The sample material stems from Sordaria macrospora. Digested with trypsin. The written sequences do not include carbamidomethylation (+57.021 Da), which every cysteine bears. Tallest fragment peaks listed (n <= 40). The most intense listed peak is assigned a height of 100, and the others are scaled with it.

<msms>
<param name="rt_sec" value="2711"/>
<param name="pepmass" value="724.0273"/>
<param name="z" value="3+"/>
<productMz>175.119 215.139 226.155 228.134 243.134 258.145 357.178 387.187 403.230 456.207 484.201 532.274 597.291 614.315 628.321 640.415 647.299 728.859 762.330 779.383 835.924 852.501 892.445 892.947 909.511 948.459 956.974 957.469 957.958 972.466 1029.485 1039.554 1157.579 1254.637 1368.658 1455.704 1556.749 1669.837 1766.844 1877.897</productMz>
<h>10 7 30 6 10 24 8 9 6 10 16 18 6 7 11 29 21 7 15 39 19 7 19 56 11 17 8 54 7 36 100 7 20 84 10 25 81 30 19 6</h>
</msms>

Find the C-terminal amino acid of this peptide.
R = arginine.

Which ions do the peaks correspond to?
175.12 y1, 403.23 y3, 532.27 y4, 647.30 y5, 762.33 y6, 972.47 y8, 1029.49 y9, 1157.58 y10, 1254.64 y11, 1455.70 y13, 1556.75 y14, 1669.84 y15, 892.45 y16^2, 956.97 y17^2, 258.15 b3, 387.19 b4, 614.32 b6, 1766.84 y16-17, 948.46 y17-17^2, 484.20 b5-17, 597.29 b6-17, 215.14 int(LT), 226.16 int(PK), 228.13 int(NL), 243.13 int(LE), 357.18 int(LEN)

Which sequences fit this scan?
SGLENLTSNPKGPLDDEVER
Conf.: 99%
Alternative assignments: n/a

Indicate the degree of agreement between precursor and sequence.
From the calculated m/z, 724.0256, an error of +2.4 ppm follows.